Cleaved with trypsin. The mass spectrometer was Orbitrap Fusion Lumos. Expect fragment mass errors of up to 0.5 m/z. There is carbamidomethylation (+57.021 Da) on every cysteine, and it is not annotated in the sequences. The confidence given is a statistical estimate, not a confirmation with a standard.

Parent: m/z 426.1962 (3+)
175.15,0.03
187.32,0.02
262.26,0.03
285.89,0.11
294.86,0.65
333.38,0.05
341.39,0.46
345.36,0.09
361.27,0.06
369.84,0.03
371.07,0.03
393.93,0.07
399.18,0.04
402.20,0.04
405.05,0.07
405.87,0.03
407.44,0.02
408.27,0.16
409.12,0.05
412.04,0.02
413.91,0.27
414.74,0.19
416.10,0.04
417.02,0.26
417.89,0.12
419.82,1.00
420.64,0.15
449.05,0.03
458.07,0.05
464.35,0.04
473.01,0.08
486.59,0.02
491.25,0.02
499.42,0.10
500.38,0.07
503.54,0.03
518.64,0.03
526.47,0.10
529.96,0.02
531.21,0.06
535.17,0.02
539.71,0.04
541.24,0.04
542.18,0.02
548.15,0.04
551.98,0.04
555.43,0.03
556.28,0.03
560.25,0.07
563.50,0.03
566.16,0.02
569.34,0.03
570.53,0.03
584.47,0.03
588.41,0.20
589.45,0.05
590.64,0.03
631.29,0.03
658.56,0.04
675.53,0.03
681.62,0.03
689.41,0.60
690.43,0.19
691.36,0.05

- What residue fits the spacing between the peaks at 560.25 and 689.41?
  Spacing 129.16 -> glutamate (E), residue mass 129.04.

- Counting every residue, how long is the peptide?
  12 residues long.

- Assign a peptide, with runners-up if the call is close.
  HMFSGEPASASR
Certainty: 99%
Next best: n/a

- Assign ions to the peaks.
  175.15 = y1 +R, 262.26 = y2 +S, 333.38 = y3 +A, 491.25 = y5 +AS, 588.41 = y6 +P, 294.86 = y6 2+, 560.25 = b5, 689.41 = b6 +E, 345.36 = b6 2+, 473.01 = b9 2+ +PAS, 285.89 = y6-H2O 2+, 499.42 = b10-H2O 2+, 589.45 = y6 13C, 690.43 = b6 13C

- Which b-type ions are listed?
  b5, b6 and b9.

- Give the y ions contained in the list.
  y1, y2, y3, y5 and y6.

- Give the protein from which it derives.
  V-type proton ATPase subunit F (SELMODRAFT_234216, D8SIY8), residues 119 to 130.

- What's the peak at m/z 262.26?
  Ion y2 is the peak at m/z 262.26: the last 2 residues (SR), charge 1+.